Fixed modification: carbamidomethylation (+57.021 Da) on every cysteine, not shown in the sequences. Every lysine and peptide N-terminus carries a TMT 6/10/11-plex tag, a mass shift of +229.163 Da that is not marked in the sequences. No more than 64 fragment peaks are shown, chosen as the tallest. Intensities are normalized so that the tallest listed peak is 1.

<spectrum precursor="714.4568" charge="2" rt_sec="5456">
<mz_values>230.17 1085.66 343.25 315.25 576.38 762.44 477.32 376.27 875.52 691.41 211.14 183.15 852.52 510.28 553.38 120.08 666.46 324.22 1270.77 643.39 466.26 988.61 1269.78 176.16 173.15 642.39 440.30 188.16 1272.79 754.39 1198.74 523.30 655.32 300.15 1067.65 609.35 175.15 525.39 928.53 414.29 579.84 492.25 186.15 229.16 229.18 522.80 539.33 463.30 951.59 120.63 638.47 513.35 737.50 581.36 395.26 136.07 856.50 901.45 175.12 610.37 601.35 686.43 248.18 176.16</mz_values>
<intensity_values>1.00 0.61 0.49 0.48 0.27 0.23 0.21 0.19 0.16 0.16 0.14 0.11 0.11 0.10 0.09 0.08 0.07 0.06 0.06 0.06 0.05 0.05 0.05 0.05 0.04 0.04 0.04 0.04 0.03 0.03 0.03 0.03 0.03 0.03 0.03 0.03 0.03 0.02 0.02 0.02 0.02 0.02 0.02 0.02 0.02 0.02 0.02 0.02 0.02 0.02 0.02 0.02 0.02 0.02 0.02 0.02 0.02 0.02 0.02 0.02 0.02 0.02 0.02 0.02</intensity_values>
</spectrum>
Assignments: 376.27 y1 +K, 477.32 y2 +T, 576.38 y3 +V, 691.41 y4 +D, 762.44 y5 +A, 875.52 y6 +L, 988.61 y7 +L, 1085.66 y8 +P, 343.25 b1 +I, 440.30 b2 +P, 553.38 b3 +L, 666.46 b4 +L, 737.50 b5 +A, 852.52 b6 +D, 951.59 b7 +V, 1067.65 y8-H2O, 315.25 a1, 525.39 a3, 638.47 a4, 183.15 int. PL-CO, 211.14 int. PL, 300.15 int. LAD, 324.22 int. PLL, 395.26 int. PLLA, 510.28 int. PLLAD, 609.35 int. PLLADV, 230.17 cleaved tag
Possible identities:
1. IPLLADVTK	99%
Formula: C61[13C]8H120N12[15N]2O17
Monoisotopic mass: 1426.9165 Da
Precursor error: -12.2 ppm
Explained intensity: 82%
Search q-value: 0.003
Protein match: Peroxiredoxin-2 (Prdx2, Q61171)
Species: Mus musculus
Cleavage: one end was not made by the enzyme

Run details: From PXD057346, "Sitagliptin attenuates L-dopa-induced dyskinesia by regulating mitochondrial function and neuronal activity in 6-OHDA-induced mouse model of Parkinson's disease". Species: Mus musculus. Conditions of this sample: run type: fraction series; material: striatum; mixed conditions: vehicle + L-dopa and sitagliptin + L-dopa; fraction: fraction 01. Enzymatic digestion was performed using trypsin. Fragment spectra were generated by HCD and measured on Orbitrap Exploris 240.